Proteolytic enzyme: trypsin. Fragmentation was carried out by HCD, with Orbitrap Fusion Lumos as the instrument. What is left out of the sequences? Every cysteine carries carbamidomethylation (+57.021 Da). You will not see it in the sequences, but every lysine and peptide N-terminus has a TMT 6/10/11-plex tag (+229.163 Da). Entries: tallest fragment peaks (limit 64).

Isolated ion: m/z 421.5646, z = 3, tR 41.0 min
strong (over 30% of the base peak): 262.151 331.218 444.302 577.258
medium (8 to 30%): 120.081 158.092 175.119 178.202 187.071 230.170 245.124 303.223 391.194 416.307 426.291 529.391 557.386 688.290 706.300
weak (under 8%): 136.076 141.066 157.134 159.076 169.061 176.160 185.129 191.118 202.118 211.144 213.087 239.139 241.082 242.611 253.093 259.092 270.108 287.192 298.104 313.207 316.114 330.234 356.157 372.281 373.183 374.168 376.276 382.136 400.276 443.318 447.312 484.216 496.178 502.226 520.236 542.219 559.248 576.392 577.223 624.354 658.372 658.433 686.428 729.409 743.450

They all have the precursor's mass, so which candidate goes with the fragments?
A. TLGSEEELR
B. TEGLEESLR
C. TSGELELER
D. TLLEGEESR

D

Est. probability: 99%
Annotated peaks:
* 444.302 = b2+
* 331.218 = b1+
* 262.151 = y2+
* 577.258 = y5+
* 557.386 = b3+
* 416.307 = a2+
* 230.170 = intact tag
* 175.119 = y1+
* 391.194 = y3+
* 303.223 = a1+
* 706.300 = y6+
* 688.290 = y6-H2O+
* 158.092 = y1-NH3+
* 426.291 = b2-H2O+
* 187.071 = int. EG
* 245.124 = y2-NH3+
* 529.391 = a3+
* 373.183 = y3-H2O+
* 159.076 = int. EG-CO
* 502.226 = y4-H2O+
* 520.236 = y4+
* 241.082 = int. EE-H2O
* 169.061 = int. EG-H2O
* 298.104 = int. EGE-H2O
* 686.428 = b4+
* 316.114 = int. EGE
* 559.248 = y5-H2O+
* 743.450 = b5+
* 658.433 = a4+
* 259.092 = int. EE
* 374.168 = y3-NH3+